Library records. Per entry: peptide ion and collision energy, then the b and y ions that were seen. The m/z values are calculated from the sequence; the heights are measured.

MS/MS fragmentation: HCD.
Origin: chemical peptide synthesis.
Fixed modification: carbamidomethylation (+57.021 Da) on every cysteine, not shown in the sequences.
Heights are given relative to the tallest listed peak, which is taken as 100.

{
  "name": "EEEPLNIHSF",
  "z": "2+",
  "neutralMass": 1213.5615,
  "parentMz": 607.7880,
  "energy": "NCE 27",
  "m_z": [166.086, 253.118, 259.092, 365.698, 388.135, 390.177, 414.224, 478.745, 503.261, 617.304, 730.388, 827.441, 956.484],
  "intensity": [4, 6, 26, 2, 10, 26, 89, 3, 17, 37, 14, 100, 15],
  "assignment": ["y1", "y2", "b2", "y6++", "b3", "y3", "y7++", "y8++", "y4", "y5", "y6", "y7", "y8"]
}

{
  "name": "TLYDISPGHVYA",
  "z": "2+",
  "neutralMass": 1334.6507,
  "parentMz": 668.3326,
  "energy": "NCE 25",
  "m_z": [215.139, 253.118, 378.202, 422.222, 489.246, 492.743, 493.229, 542.277, 546.267, 561.267, 606.313, 617.809, 623.809, 643.320, 693.345, 730.352, 843.436, 958.463, 984.479, 1083.547, 1121.526],
  "intensity": [76, 8, 12, 3, 3, 2, 36, 5, 4, 29, 12, 2, 3, 64, 7, 88, 25, 50, 3, 8, 100],
  "assignment": ["b2", "y2", "b3", "y8++", "y4", "b9++", "b4", "b10++", "y5", "y10++", "b5", "y11++", "b11++", "y6", "b6", "y7", "y8", "y9", "b9", "b10", "y10"]
}

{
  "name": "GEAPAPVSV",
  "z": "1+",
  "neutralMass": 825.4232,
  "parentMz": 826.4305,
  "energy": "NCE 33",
  "m_z": [187.071, 205.118, 258.108, 304.187, 355.161, 401.239, 426.198, 472.277, 569.329, 622.320, 640.366],
  "intensity": [8, 14, 14, 5, 16, 100, 8, 7, 18, 4, 4],
  "assignment": ["b2", "y2", "b3", "y3", "b4", "y4", "b5", "y5", "y6", "b7", "y7"]
}

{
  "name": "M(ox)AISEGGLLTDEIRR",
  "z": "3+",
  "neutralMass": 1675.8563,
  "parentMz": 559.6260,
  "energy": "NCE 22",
  "m_z": [219.080, 332.164, 419.196, 536.809, 565.320, 629.841, 673.357, 729.899, 765.418],
  "intensity": [21, 25, 2, 2, 16, 10, 100, 56, 11],
  "assignment": ["b2", "b3", "b4", "y9++", "y10++", "y11++", "y12++", "y13++", "y14++"]
}

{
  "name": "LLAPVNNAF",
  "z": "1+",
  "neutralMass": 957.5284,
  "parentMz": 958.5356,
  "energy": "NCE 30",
  "m_z": [166.086, 227.175, 237.123, 298.213, 351.166, 395.265, 465.209, 494.334, 608.377, 661.330, 722.420, 732.367, 793.457],
  "intensity": [2, 21, 4, 17, 3, 8, 14, 7, 5, 100, 6, 29, 5],
  "assignment": ["y1", "b2", "y2", "b3", "y3", "b4", "y4", "b5", "b6", "y6", "b7", "y7", "b8"]
}

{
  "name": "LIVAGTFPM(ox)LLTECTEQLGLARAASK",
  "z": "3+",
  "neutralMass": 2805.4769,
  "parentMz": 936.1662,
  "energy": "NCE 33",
  "m_z": [147.113, 227.175, 234.145, 326.244, 376.219, 532.320, 603.357, 716.441, 773.463, 817.912, 874.454, 886.547, 930.996, 1004.514, 1014.605, 1053.040, 1126.574, 1143.648, 1205.609, 1241.127, 1244.696, 1404.726, 1533.769, 1634.817, 1747.901, 1860.985],
  "intensity": [4, 100, 5, 25, 6, 8, 12, 7, 30, 5, 6, 16, 4, 3, 12, 26, 4, 8, 4, 3, 9, 16, 10, 22, 8, 7],
  "assignment": ["y1", "b2", "y2", "b3", "y4", "y5", "y6", "y7", "y8", "y15++", "y16++", "y9", "y17++", "y18++", "y10", "y19++", "y20++", "y11", "y22++", "y23++", "y12", "y13", "y14", "y15", "y16", "y17"]
}

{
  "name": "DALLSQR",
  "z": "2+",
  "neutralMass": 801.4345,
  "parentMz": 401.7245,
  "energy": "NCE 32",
  "m_z": [175.119, 187.071, 252.150, 300.155, 303.178, 390.210, 503.294, 616.378],
  "intensity": [20, 35, 3, 12, 5, 74, 100, 44],
  "assignment": ["y1", "b2", "y4++", "b3", "y2", "y3", "y4", "y5"]
}

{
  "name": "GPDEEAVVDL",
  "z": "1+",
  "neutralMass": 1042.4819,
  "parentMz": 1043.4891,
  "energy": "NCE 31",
  "m_z": [132.102, 155.081, 247.129, 270.108, 346.197, 399.151, 528.194, 599.231, 698.299, 797.368, 912.395],
  "intensity": [3, 14, 4, 70, 6, 65, 53, 82, 100, 26, 11],
  "assignment": ["y1", "b2", "y2", "b3", "y3", "b4", "b5", "b6", "b7", "b8", "b9"]
}

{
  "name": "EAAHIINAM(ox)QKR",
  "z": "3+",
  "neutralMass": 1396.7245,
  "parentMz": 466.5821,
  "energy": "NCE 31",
  "m_z": [175.119, 201.087, 289.658, 303.214, 325.176, 382.198, 409.183, 410.719, 431.272, 438.740, 495.282, 522.267, 563.811, 578.308, 599.330, 612.314, 634.848, 635.351, 649.345, 749.394, 763.388, 820.431, 876.472, 989.556],
  "intensity": [100, 38, 22, 26, 33, 48, 38, 11, 95, 73, 93, 37, 56, 63, 43, 16, 15, 23, 38, 14, 53, 17, 24, 14],
  "assignment": ["y1", "b2", "y4++", "y2", "y5++", "y6++", "b4", "b8++", "y3", "y7++", "y8++", "b5", "y9++", "y4", "y10++", "b11++", "y11++", "b6", "y5", "b7", "y6", "b8", "y7", "y8"]
}

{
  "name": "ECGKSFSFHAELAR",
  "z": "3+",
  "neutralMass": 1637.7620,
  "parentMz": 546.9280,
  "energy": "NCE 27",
  "m_z": [175.119, 246.156, 290.081, 348.693, 359.240, 422.227, 465.743, 488.283, 539.277, 540.732, 559.320, 576.251, 582.793, 646.841, 675.352, 696.379, 732.832, 755.367, 796.329, 843.447, 930.479, 943.398, 1164.580],
  "intensity": [8, 2, 14, 52, 10, 7, 13, 37, 15, 16, 100, 7, 60, 14, 90, 23, 2, 10, 2, 3, 4, 8, 3],
  "assignment": ["y1", "y2", "b2", "y6++", "y3", "y7++", "y8++", "y4", "y9++", "b9++", "y5", "b10++", "y10++", "y11++", "y12++", "y6", "b13++", "y13++", "b7", "y7", "y8", "b8", "y10"]
}

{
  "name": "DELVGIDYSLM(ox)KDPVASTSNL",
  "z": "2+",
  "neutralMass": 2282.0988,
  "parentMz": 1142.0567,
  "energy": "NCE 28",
  "m_z": [245.077, 246.145, 333.177, 358.161, 434.225, 457.229, 514.251, 521.257, 592.294, 627.335, 742.362, 748.353, 788.415, 796.879, 846.413, 881.932, 903.442, 905.425, 925.448, 992.457, 1031.537, 1105.541, 1178.572, 1252.577, 1291.656, 1378.688, 1495.698],
  "intensity": [55, 26, 21, 100, 19, 36, 40, 29, 33, 26, 10, 12, 36, 17, 10, 14, 2, 10, 5, 7, 12, 5, 10, 5, 5, 10, 10],
  "assignment": ["b2", "y2", "y3", "b3", "y4", "b4", "b5", "y5", "y6", "b6", "b7", "b13++", "y8", "b14++", "b15++", "b16++", "y9", "b8", "b17++", "b9", "y10", "b10", "y11", "b11", "y12", "y13", "b13"]
}